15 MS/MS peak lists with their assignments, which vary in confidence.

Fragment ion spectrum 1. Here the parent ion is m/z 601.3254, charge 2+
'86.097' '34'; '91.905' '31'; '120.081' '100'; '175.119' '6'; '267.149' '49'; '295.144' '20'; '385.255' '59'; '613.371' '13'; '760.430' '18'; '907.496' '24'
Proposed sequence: FFFFLDPLR [0.99]
Formula: C63H84N12O12 | Backbone bonds with an ion: 5 of 8 | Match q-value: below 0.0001 | Organism: Homo sapiens | Observed mass: 1200.636 Da
Fragment annotation:
y1: 175.12
y3: 385.26
y5: 613.37
y6: 760.43
y7: 907.50
b2: 295.14
a2: 267.15
imm(L/I): 86.10
imm(F): 120.08

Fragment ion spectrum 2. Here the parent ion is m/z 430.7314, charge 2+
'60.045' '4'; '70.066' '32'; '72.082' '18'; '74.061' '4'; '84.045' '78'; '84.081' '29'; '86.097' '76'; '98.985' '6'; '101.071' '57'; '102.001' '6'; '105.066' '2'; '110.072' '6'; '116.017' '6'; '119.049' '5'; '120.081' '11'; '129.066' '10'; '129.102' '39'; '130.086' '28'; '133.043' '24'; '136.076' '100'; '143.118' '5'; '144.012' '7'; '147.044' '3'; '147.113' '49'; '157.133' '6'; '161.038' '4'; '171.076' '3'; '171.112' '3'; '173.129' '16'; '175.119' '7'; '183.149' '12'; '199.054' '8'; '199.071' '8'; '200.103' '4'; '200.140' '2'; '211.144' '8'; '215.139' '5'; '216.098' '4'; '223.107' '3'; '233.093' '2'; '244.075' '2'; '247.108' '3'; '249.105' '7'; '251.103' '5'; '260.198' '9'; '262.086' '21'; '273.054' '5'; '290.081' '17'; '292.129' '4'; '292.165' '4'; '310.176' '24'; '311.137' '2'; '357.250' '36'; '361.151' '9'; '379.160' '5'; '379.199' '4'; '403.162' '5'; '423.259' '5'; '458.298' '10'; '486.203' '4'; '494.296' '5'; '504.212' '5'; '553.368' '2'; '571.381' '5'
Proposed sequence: C[+57.0215]ELTPLK [0.99]
Formula: C37H65N9O12S | Backbone bonds with an ion: 5 of 6 | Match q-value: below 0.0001 | Organism: Homo sapiens | Observed mass: 859.448 Da
Fragment annotation:
y1: 147.11
y2: 260.20
y3: 357.25
y4: 458.30
y5: 571.38
b2: 290.08
b3: 403.16
b4: 504.21
y1-H2O: 129.10
y1-NH3: 130.09
y5-H2O: 553.37
b4-H2O: 486.20
a1: 133.04
a2: 262.09
imm(P): 70.07
imm(T): 74.06
imm(E-H2O): 84.05
imm(K-NH3): 84.08
imm(L/I): 86.10

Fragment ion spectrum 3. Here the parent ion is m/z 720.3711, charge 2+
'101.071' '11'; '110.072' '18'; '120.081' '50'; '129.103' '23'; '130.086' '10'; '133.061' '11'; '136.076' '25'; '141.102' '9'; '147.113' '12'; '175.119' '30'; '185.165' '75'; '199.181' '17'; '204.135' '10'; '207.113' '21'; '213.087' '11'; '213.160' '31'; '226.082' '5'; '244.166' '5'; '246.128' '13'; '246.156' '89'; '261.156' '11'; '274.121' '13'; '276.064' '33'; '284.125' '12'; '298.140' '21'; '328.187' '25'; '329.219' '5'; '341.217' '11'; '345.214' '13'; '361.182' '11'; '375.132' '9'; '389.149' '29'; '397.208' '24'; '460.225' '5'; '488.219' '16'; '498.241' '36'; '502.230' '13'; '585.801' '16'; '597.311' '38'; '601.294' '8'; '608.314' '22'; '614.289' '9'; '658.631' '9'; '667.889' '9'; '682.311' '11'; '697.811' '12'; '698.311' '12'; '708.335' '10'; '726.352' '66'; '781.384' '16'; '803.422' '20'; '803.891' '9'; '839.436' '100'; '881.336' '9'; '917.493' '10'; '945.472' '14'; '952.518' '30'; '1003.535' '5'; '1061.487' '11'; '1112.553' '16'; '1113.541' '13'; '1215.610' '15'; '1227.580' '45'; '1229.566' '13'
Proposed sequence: LVDC[+57.0215]IIEVHDAR [0.99]
Formula: C61H102N18O20S | Backbone bonds with an ion: 10 of 11 | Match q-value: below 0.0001 | Organism: Homo sapiens | Observed mass: 1438.728 Da
Fragment annotation:
y1: 175.12
y2: 246.16
y3: 361.18
y4: 498.24
y5: 597.31
y6: 726.35
y7: 839.44
y8: 952.52
y9: 1112.55
y10: 1227.58
y10(2+): 614.29
b2: 213.16
b3: 328.19
b4: 488.22
b5: 601.29
y6-H2O: 708.34
a2: 185.17
a4: 460.23
int. C[+57.0215]I-CO: 246.13
int. C[+57.0215]I: 274.12
int. DC[+57.0215]: 276.06
int. VDC[+57.0215]: 375.13
int. DC[+57.0215]I: 389.15
int. DC[+57.0215]II: 502.23
imm(H): 110.07

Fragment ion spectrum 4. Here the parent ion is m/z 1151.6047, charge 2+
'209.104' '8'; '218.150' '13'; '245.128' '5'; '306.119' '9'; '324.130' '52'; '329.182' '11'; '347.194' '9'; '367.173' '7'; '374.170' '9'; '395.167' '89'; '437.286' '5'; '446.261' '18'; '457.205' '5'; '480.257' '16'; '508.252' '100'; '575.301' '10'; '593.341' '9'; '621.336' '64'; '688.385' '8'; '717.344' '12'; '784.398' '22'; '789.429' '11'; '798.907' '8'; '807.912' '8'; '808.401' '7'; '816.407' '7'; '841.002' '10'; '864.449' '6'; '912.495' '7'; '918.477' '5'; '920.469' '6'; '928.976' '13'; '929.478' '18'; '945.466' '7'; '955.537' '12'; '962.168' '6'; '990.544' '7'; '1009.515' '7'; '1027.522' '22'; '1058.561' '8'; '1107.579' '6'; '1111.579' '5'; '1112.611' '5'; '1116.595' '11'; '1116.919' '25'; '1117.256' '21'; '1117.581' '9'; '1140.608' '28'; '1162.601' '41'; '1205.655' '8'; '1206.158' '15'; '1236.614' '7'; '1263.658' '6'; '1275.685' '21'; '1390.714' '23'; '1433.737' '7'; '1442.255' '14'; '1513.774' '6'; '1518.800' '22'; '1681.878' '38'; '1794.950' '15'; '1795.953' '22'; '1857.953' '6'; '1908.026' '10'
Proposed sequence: DAHALIYKDLPFETLEVEAK [0.99]
Formula: C106H164N24O33 | Backbone bonds with an ion: 16 of 19 | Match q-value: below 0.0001 | Organism: Homo sapiens | Observed mass: 2301.195 Da
Fragment annotation:
y2: 218.15
y3: 347.19
y4: 446.26
y5: 575.30
y6: 688.39
y7: 789.43
y8: 918.48
y10: 1162.60
y11: 1275.69
y12: 1390.71
y13: 1518.80
y14: 1681.88
y15: 1794.95
y16: 1908.03
y18(2+): 1058.56
b3: 324.13
b4: 395.17
b5: 508.25
b6: 621.34
b7: 784.40
b8: 912.50
b9: 1027.52
b10: 1140.61
b13: 1513.77
b14(2+): 807.91
b15(2+): 864.45
b16(2+): 928.98
y3-H2O: 329.18
b3-H2O: 306.12
b9-H2O: 1009.52
b14-H2O(2+): 798.91
b16-NH3(2+): 920.47
a4: 367.17
a5: 480.26
a6: 593.34
a10: 1112.61
int. AH: 209.10
int. PF: 245.13
int. PFE: 374.17
int. PFETLE: 717.34
b16(2+) isotope: 929.48
y15 isotope: 1795.95

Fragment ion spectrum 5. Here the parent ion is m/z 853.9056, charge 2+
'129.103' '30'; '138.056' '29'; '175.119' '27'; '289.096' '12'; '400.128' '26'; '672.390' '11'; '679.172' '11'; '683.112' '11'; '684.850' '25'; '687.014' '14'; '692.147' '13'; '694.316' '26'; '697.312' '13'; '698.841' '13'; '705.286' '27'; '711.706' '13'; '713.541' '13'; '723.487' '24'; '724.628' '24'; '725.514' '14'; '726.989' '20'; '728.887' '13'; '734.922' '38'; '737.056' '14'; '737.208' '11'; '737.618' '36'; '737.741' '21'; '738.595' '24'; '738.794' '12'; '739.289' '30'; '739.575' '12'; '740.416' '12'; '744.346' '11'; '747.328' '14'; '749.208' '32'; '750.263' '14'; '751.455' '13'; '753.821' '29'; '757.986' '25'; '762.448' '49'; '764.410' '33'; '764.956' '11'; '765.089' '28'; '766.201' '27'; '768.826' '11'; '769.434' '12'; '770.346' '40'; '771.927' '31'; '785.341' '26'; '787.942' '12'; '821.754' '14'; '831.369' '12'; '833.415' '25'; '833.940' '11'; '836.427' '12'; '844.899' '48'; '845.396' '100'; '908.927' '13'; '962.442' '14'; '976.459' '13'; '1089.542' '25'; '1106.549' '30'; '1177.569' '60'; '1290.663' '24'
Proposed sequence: QC[+57.0215]QISKEDEETLAR [0.90]
Formula: C68H115N21O28S | Backbone bonds with an ion: 5 of 13 | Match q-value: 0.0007 | Organism: Homo sapiens | Observed mass: 1705.797 Da
Fragment annotation:
y1: 175.12
y8: 962.44
y10: 1177.57
y11: 1290.66
b2: 289.10
b3-NH3: 400.13
precursor-H2O(2+): 844.90
precursor-NH3(2+): 845.40

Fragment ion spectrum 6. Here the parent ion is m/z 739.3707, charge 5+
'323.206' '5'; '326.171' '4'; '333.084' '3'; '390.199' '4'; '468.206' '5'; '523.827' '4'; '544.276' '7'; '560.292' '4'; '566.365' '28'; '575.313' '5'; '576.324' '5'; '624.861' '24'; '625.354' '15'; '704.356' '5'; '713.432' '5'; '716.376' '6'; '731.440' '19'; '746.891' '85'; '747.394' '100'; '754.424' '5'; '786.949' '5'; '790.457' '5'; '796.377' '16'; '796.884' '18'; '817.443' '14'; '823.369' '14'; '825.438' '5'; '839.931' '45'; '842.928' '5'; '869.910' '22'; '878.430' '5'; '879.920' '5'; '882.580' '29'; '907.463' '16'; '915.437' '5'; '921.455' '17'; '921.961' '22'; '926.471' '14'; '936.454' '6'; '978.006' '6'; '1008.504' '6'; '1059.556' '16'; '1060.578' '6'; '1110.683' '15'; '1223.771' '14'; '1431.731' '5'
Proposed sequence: RRPVVVEPISDEDWYLFC[+57.0215]GDTVEILEGKDAGK [0.90]
Formula: C164H254N42O53S | Backbone bonds with an ion: 13 of 31 | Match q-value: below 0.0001 | Organism: Homo sapiens | Observed mass: 3691.817 Da
Fragment annotation:
y4: 390.20
y6: 575.31
y7: 704.36
y8: 817.44
y10: 1059.56
y14: 1431.73
y14(2+): 716.38
y15(2+): 796.38
y16(2+): 869.91
y17(2+): 926.47
b9(2+): 523.83
b11(2+): 624.86
b13(2+): 746.89
b14(2+): 839.93
b14(3+): 560.29
b15(2+): 921.46
b16(2+): 978.01
int. VEP: 326.17
int. C[+57.0215]GD: 333.08
b13(2+) isotope: 747.39
y15(2+) isotope: 796.88
b15(2+) isotope: 921.96

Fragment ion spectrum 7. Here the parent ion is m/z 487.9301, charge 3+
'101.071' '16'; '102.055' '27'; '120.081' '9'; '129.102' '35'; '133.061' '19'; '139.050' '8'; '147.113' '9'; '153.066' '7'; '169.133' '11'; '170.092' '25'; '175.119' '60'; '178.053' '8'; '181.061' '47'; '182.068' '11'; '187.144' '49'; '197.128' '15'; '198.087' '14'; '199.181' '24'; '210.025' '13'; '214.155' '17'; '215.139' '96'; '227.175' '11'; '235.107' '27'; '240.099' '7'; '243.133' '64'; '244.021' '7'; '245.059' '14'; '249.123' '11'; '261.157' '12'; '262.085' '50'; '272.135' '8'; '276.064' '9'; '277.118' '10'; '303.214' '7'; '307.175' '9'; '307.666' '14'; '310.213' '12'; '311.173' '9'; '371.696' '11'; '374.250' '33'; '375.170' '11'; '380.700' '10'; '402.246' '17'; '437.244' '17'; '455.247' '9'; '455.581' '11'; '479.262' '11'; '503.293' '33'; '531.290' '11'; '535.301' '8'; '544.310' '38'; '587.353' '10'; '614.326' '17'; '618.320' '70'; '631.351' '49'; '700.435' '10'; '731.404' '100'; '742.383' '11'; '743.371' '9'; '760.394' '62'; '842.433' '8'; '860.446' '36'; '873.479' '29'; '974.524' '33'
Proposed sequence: NM[+15.9949]LLTLEQEAKR [0.99]
Formula: C61H108N18O21S | Backbone bonds with an ion: 10 of 11 | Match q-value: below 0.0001 | Organism: Homo sapiens | Observed mass: 1460.768 Da
Fragment annotation:
y1: 175.12
y2: 303.21
y3: 374.25
y4: 503.29
y5: 631.35
y6: 760.39
y6(2+): 380.70
y7: 873.48
y7(2+): 437.24
y8: 974.52
y9(2+): 544.31
b2: 262.09
b3: 375.17
y5-NH3: 614.33
y5-H2O(2+): 307.18
y5-NH3(2+): 307.67
y6-H2O: 742.38
y6-NH3: 743.37
y6-H2O(2+): 371.70
y9-H2O(2+): 535.30
b2-CH4SO: 198.09
b2-NH3: 245.06
b3-CH4SO: 311.17
imm(Q): 101.07
imm(E): 102.06

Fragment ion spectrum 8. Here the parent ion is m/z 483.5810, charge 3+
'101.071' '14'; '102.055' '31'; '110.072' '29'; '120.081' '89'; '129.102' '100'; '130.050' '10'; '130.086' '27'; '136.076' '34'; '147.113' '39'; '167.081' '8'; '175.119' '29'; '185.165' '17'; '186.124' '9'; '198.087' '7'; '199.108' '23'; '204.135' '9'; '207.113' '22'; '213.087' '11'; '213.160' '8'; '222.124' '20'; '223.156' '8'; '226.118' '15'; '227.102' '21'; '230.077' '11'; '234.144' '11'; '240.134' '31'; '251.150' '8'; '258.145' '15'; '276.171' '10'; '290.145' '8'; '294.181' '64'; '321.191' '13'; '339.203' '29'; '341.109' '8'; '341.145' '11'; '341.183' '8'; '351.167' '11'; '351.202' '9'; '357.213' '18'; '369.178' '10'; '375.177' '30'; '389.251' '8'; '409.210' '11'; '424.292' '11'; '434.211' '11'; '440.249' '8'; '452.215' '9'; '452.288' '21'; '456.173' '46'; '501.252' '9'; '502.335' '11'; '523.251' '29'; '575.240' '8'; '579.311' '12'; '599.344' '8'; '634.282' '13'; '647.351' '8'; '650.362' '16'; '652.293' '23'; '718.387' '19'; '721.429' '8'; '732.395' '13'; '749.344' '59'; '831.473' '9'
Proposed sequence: EKVIETPENDFK [0.99]
Formula: C64H101N15O23 | Backbone bonds with an ion: 9 of 11 | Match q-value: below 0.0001 | Organism: Homo sapiens | Observed mass: 1447.721 Da
Fragment annotation:
y1: 147.11
y2: 294.18
y3: 409.21
y4: 523.25
y5: 652.29
y6: 749.34
y6(2+): 375.18
b2: 258.15
b3: 357.21
b5: 599.34
y1-H2O: 129.10
y1-NH3: 130.09
y2-H2O: 276.17
y5-H2O: 634.28
b2-H2O: 240.13
b3-H2O: 339.20
b4-H2O: 452.29
a1: 102.06
int. VI-CO: 185.17
int. TP: 199.11
int. VI: 213.16
int. PE: 227.10
int. ND: 230.08
int. PEN: 341.15
int. PEND: 456.17
imm(F): 120.08

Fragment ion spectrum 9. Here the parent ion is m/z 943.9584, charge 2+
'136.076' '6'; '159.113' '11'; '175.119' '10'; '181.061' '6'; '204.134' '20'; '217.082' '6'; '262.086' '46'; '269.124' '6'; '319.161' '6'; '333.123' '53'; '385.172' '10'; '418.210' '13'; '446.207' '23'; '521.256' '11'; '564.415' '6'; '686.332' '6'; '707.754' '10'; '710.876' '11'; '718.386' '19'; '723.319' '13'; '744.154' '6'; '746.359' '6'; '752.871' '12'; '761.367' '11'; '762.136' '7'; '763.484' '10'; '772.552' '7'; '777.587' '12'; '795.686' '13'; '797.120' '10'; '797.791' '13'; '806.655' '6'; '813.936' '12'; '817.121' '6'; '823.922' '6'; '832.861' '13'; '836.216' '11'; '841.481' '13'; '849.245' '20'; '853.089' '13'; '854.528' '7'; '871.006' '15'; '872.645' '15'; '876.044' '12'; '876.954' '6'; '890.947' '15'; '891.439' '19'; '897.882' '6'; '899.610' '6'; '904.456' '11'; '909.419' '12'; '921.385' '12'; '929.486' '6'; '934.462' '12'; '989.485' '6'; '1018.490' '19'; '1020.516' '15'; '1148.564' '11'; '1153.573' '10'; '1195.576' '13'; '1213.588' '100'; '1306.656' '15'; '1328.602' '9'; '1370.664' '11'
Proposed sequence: NM[+15.9949]AILDPPDADHLYSAK [0.90]
Formula: C82H127N21O28S | Backbone bonds with an ion: 7 of 16 | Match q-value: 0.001 | Organism: Homo sapiens | Observed mass: 1885.902 Da
Fragment annotation:
y6: 718.39
y8: 904.46
y11: 1213.59
y12: 1328.60
b2: 262.09
b3: 333.12
b4: 446.21
y11-H2O: 1195.58
b3-CH4SO: 269.12
a4: 418.21
imm(Y): 136.08

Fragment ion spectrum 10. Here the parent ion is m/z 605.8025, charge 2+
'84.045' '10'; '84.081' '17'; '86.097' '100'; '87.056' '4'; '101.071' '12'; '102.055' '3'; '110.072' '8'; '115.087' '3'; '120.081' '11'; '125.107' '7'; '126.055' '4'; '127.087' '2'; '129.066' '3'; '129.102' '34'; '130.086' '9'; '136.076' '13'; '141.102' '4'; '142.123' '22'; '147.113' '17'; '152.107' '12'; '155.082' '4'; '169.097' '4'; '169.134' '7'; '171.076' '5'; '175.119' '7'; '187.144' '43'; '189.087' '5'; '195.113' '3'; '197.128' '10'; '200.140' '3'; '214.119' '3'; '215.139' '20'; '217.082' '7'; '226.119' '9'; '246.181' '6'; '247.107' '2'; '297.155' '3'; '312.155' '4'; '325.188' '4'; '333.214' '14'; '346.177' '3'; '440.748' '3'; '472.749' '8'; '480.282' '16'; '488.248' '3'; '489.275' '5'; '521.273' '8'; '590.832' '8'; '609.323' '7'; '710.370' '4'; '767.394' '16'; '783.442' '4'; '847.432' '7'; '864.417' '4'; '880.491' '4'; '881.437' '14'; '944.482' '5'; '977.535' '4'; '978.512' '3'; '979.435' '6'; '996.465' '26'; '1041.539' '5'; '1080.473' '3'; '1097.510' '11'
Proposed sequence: LTDNGTEFSVK [0.99]
Formula: C52H83N13O20 | Backbone bonds with an ion: 10 of 10 | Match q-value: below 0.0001 | Organism: Homo sapiens | Observed mass: 1209.590 Da
Fragment annotation:
y1: 147.11
y2: 246.18
y3: 333.21
y4: 480.28
y5: 609.32
y6: 710.37
y7: 767.39
y8: 881.44
y9: 996.47
y10: 1097.51
b2: 215.14
y1-H2O: 129.10
y1-NH3: 130.09
y8-NH3: 864.42
y9-NH3: 979.44
b2-H2O: 197.13
b3-H2O: 312.16
a2: 187.14
int. TD-CO: 189.09
int. TD: 217.08
imm(E-H2O): 84.05
imm(K-NH3): 84.08
imm(L/I): 86.10
imm(N): 87.06
imm(E): 102.06
imm(F): 120.08

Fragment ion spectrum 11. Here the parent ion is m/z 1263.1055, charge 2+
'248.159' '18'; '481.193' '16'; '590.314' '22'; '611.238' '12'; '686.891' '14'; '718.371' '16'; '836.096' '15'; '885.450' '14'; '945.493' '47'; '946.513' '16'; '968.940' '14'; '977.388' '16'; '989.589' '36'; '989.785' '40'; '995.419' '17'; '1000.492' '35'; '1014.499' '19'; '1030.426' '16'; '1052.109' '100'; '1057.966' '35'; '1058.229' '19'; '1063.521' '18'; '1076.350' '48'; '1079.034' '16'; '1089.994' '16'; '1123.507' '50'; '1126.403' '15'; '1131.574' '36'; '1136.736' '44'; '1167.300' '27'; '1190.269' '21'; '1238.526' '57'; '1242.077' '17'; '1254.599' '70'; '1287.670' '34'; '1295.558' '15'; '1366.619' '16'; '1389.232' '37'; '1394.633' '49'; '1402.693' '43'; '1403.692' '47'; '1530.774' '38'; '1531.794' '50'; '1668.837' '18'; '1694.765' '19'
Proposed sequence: TSYEEFTHKDGVWNLQNEVTK [0.99]
Formula: C112H165N29O38 | Backbone bonds with an ion: 12 of 20 | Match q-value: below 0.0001 | Organism: Homo sapiens | Observed mass: 2524.196 Da
Fragment annotation:
y2: 248.16
y5: 590.31
y6: 718.37
y8: 945.49
y9: 1131.57
y11: 1287.67
y12: 1402.69
y13: 1530.77
b4: 481.19
b8: 995.42
b9: 1123.51
b10: 1238.53
b11: 1295.56
b12: 1394.63
b14: 1694.77
b18(2+): 1089.99
y17-NH3(2+): 1014.50
y18-NH3(2+): 1079.03
b8-H2O: 977.39
a12: 1366.62
precursor-NH3(2+): 1254.60
y12 isotope: 1403.69

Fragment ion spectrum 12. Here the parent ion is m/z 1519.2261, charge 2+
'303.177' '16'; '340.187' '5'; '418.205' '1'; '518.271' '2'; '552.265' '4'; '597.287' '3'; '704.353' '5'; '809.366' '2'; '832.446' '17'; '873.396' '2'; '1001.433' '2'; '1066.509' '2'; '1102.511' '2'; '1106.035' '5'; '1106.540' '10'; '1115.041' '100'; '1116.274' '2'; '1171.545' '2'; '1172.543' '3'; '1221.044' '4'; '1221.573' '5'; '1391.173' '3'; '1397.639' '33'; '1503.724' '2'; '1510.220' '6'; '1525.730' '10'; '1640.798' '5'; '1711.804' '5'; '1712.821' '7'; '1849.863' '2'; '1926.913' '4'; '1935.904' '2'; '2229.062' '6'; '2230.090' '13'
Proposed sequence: EGAPIEPDPPVSHWKPEAVQYYEDGAR [0.90]
Formula: C137H197N35O44 | Backbone bonds with an ion: 12 of 26 | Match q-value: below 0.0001 | Organism: Homo sapiens | Observed mass: 3036.438 Da
Fragment annotation:
y3: 303.18
y4: 418.21
y8: 1001.43
y10: 1171.55
y12: 1397.64
y13: 1525.73
y14: 1711.80
y16: 1935.90
y18(2+): 1066.51
y19: 2229.06
y19(2+): 1115.04
y20(2+): 1172.54
b6: 597.29
b8: 809.37
b15: 1640.80
y19-H2O(2+): 1106.04
b17-NH3: 1849.86
precursor-H2O(2+): 1510.22
int. PIE: 340.19
int. PPVSH: 518.27
int. PIEPD: 552.27
int. PPVSHW: 704.35
y19-H2O(2+) isotope: 1106.54
y14 isotope: 1712.82

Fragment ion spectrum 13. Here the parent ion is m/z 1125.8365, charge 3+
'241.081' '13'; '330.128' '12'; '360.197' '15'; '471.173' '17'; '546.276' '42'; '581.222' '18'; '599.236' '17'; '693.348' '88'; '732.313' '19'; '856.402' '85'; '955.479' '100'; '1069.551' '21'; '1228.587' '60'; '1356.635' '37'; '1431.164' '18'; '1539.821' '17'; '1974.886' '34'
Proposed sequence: EGEEATAEAEEKQPEEDFQC[+57.0215]IVYFWQGR [0.90]
Formula: C147H211N37O53S | Backbone bonds with an ion: 7 of 27 | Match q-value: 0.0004 | Organism: Homo sapiens | Observed mass: 3374.488 Da
Fragment annotation:
y3: 360.20
y4: 546.28
y5: 693.35
y6: 856.40
y7: 955.48
y9: 1228.59
y10: 1356.64
b6-H2O: 599.24
int. EEA: 330.13
int. PEED: 471.17

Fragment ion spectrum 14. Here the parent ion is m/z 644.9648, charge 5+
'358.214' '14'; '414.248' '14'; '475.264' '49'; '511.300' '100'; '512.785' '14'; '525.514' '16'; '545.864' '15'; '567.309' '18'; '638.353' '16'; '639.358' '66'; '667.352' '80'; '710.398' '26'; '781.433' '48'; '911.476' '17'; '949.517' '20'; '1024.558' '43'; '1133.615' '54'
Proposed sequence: VRGPDAAPFLLGLLTNELPLPSPAAAGAPPAAR [0.90]
Formula: C147H238N40O41 | Backbone bonds with an ion: 10 of 32 | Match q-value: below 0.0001 | Organism: Homo sapiens | Observed mass: 3219.788 Da
Fragment annotation:
y4: 414.25
y5: 511.30
y7: 639.36
y8: 710.40
y9: 781.43
y11: 949.52
y11(2+): 475.26
y13: 1133.62
y13(2+): 567.31
b7: 667.35
b9: 911.48
b10: 1024.56
b10(2+): 512.79
int. PFL: 358.21

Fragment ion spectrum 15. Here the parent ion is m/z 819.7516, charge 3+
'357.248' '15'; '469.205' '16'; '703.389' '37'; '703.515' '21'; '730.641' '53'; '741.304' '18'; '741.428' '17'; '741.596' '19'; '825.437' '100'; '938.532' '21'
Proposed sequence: DSFISNSLPTFFYIPQQDPLK [0.60]
Observed mass: 2456.233 Da
Fragment annotation:
y3: 357.25
y7: 825.44
y8: 938.53
int. PQQD: 469.21

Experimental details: The origin of the sample is Homo sapiens. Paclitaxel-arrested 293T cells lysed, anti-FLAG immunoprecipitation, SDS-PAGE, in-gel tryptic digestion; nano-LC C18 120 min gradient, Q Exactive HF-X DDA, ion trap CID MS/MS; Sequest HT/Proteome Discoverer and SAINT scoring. Conditions of this sample: strain: HEK293T; material: cells; treatment: paclitaxel (mitotic arrest); time: mitosis; medium: DMEM with 10% fetal bovine serum; extract: anti-FLAG immunoprecipitation, in-gel digest. Proteins were digested with trypsin. Fragment ions were generated by HCD.